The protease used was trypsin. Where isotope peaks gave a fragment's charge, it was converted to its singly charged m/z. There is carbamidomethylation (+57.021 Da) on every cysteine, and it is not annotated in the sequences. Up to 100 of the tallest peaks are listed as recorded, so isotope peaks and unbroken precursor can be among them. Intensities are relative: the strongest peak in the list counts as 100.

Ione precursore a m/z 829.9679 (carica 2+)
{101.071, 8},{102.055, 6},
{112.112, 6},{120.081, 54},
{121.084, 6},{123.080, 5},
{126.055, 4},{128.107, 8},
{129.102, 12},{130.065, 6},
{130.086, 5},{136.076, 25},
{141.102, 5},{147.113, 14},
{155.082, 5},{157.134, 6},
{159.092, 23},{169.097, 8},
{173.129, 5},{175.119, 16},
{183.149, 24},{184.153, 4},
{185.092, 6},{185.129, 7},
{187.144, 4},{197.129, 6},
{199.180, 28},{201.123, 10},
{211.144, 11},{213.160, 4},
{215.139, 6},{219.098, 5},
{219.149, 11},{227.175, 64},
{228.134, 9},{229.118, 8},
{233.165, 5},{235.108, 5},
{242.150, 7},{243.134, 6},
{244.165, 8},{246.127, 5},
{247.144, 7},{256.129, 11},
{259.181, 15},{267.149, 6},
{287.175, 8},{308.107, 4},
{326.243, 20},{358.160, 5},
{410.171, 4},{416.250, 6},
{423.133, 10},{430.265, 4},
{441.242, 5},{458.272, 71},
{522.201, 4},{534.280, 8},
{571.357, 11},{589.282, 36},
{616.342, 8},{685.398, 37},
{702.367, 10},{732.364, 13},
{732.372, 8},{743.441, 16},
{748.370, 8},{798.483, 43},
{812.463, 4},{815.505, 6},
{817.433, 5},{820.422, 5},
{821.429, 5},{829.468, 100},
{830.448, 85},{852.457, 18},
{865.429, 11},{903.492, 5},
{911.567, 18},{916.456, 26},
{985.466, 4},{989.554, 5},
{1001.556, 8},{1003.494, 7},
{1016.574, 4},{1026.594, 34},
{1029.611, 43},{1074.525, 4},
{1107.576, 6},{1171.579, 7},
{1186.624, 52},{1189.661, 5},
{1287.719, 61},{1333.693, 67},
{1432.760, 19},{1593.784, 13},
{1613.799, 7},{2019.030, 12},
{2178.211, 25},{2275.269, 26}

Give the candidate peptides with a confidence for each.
{"LLVFCDILNIPVSR": 0.99}

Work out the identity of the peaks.
120.081  immonium F
121.084  immonium F isotope
175.119  y1
199.180  a2
227.175  b2
326.243  b3
423.133  internal-FCD
441.242  y4-NH3
458.272  y4
522.201  internal-VFCD
571.357  y5
685.398  y6
748.370  b6
798.483  y7
911.567  y8
1026.594  y9
1186.624  y10
1333.693  y11
1432.760  y12

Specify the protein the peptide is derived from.
Protein DEK-like isoform X1 (LOC104247215, A0A1U7YRN5, Nicotiana sylvestris), residues 206 to 219; the same sequence is also encoded elsewhere (other genes: 2).

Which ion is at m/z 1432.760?
That peak, m/z 1432.760, is y12: the last 12 residues (VFCDILNIPVSR), charge 1+.